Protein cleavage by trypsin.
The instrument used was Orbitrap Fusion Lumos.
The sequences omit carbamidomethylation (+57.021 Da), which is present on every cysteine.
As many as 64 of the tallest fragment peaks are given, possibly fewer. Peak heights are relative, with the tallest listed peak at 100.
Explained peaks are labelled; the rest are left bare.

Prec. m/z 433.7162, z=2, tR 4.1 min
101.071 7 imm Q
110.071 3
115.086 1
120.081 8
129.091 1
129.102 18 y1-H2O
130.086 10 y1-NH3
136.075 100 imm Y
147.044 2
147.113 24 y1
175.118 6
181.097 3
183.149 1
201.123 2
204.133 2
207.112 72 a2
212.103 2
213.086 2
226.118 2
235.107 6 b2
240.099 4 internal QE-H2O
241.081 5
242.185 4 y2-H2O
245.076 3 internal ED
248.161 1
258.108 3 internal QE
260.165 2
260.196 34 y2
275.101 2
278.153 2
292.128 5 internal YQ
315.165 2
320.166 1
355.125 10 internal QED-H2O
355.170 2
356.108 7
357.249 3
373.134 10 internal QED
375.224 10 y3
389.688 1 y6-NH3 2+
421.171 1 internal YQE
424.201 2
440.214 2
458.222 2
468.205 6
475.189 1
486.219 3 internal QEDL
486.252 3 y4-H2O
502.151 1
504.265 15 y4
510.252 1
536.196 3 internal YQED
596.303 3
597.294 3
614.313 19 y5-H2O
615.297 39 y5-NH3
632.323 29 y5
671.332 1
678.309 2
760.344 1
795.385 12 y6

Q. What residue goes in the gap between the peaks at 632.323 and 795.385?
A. Here the gap is 163.062, a match for tyrosine (Y) with its residue mass of 163.063.

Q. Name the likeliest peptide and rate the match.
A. AYQEDLK (confidence 99%)

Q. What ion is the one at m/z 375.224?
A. Assignment for m/z 375.224: y3, i.e. the last 3 residues (DLK), charge 1+.

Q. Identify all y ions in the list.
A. y1, y2, y3, y4, y5 and y6.

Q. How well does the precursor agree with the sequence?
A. A theoretical m/z of 433.7164 puts the error at -0.3 ppm.